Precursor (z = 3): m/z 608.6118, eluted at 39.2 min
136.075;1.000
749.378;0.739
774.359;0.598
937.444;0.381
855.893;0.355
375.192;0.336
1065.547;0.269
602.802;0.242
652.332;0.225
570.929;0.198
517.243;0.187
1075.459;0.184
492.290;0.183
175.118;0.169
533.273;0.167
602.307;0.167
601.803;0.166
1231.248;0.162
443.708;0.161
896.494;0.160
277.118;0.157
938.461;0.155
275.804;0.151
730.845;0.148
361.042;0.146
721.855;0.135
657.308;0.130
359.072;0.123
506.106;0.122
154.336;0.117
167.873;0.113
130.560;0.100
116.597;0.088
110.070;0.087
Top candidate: (+42.01)-AYSEEHKGMPC(+57.02)GFIR
Certainty: 0.99
Modifications: acetylation on the N-terminus and carbamidomethylation on C11; Molecular formula: C79H118N22O24S2; Calculated mass: 1822.8131 Da; Intensity explained: 72%; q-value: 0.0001; Source protein: TNF receptor-associated factor 5 (TRAF5, O00463); Position in protein: 2-16; Neutral mass: 1822.814 Da; Order not shown by the fragments: G8-M9, G12-I14
Annotation: 110.070: imm. H | 136.075: imm. Y | 175.118: y_1+ | 277.118: b_2+ | 375.192: y_6++ | 492.290: y_4+ | 533.273: y_9++ | 570.929: y_14+++ | 601.803: y_10++ | 602.307: y_10++ iso1 | 652.332: y_5+ | 657.308: y_11-H2O++ | 730.845: y_12++ | 749.378: y_6+ | 774.359: y_13++ | 855.893: y_14++ | 937.444: y_8+ | 1065.547: y_9+ | 1075.459: b_9+

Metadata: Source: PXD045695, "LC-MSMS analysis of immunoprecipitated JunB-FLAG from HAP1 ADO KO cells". Derived from Homo sapiens. The digestion used trypsin. Acquisition: HCD on Orbitrap Eclipse.